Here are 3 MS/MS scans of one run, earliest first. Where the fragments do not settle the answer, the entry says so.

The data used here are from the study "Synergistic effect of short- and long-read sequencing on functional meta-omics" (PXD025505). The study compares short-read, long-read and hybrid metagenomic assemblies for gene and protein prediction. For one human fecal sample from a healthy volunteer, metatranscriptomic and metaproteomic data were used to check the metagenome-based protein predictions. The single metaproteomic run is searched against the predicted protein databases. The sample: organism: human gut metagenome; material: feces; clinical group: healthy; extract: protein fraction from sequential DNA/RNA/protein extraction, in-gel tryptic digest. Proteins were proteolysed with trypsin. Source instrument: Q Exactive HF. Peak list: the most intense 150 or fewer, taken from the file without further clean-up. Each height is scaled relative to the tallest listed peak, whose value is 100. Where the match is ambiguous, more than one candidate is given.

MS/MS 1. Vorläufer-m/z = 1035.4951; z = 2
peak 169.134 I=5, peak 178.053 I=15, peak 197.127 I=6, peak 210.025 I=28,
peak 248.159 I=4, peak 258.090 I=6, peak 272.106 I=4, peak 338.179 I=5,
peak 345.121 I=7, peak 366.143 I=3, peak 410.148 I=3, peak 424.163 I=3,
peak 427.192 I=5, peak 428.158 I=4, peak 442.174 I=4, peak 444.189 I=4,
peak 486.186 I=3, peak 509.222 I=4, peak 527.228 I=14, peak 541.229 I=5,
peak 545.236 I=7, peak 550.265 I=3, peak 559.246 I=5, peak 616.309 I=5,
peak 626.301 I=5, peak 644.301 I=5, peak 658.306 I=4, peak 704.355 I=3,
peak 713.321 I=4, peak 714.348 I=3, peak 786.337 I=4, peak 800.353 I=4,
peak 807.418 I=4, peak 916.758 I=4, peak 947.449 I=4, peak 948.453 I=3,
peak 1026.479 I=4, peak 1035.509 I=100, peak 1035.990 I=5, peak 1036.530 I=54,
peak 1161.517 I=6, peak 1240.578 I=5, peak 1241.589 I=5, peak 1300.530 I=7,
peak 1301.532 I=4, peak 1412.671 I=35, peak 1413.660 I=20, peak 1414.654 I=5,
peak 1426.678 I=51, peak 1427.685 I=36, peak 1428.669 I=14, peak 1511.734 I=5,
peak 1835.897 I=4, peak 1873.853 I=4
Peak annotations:
y2 +TK: 248.159
y5 +AGC(+71.04): 550.265
y6 +Y: 713.321
y7 +S: 800.353
y13: 1426.678
y17: 1873.853
b2 +VP: 197.127
b4 +C(+57.02)S: 444.189
b5 +T: 545.236
b6 +V: 644.301
b5-H2O: 527.228
b6-H2O: 626.301
a2: 169.134
a6: 616.309
p-H2O 2+: 1026.479
int PC(+57.02)S: 345.121
y13 13C: 1427.685
Match: VPC(+57.02)STVPVTTEVSYAGC(+71.04)TK (40%)

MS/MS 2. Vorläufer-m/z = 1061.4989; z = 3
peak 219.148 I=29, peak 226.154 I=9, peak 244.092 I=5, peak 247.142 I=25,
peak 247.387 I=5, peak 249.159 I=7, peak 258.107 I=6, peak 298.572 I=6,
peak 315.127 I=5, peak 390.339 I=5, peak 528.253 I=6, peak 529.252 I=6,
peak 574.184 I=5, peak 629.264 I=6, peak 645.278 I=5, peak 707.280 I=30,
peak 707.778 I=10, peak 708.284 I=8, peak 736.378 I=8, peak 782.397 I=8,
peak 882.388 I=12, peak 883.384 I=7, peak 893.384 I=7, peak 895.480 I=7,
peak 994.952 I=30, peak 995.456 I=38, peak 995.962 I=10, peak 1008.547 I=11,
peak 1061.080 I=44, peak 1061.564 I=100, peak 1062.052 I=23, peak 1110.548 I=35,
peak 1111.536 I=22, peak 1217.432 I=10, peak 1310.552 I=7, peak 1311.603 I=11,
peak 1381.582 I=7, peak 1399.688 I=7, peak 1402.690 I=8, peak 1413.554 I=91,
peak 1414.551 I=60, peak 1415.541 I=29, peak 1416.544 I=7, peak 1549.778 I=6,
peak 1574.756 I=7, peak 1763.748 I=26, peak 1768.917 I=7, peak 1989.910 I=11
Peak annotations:
y4: 528.253
y11: 1310.552
y12 +A: 1381.582
y16: 1763.748
y16 2+: 882.388
y18 2+ +PK: 994.952
b2 +VF: 247.142
a2: 219.148
int ADQ: 315.127
y4 13C: 529.252
y18 2+ 13C: 995.456
y18 2+ 13C2: 995.962
Match: VFADQESSTLDPKPEGVAGFNAFMDSYMK at M+1 (60%)

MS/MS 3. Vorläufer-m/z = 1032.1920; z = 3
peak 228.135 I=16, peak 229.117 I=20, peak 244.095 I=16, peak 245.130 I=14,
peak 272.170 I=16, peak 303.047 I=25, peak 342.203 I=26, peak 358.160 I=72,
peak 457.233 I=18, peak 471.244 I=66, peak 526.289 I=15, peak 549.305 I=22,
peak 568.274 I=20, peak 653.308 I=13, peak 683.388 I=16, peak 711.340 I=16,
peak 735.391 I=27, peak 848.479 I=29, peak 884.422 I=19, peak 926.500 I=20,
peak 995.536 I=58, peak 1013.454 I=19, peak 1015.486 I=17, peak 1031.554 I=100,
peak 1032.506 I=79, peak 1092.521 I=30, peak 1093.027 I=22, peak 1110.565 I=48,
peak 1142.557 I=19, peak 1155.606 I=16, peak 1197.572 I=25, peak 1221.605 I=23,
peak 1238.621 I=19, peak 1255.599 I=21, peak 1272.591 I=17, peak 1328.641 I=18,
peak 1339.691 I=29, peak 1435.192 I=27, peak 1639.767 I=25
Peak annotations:
y4: 549.305
y5 +W: 735.391
y6 +L: 848.479
y7 +F: 995.536
y8 +D: 1110.565
y9 +Q: 1238.621
y10 +T: 1339.691
y13 +DNA: 1639.767
y14 2+ +K: 884.422
y18 2+: 1092.521
y21 2+ +VQV: 1255.599
b3 +LID: 342.203
b4 +E: 471.244
b6 +LV: 683.388
y9-NH3: 1221.605
y20-NH3 2+: 1197.572
b23-NH3 2+: 1328.641
int ID: 229.117
int IDE: 358.160
y18 2+ 13C: 1093.027
Match: LIDELVQVASEEKDNATQDFLWQFVR at M+1 (98%)
Bonds covered: 14 of 25 | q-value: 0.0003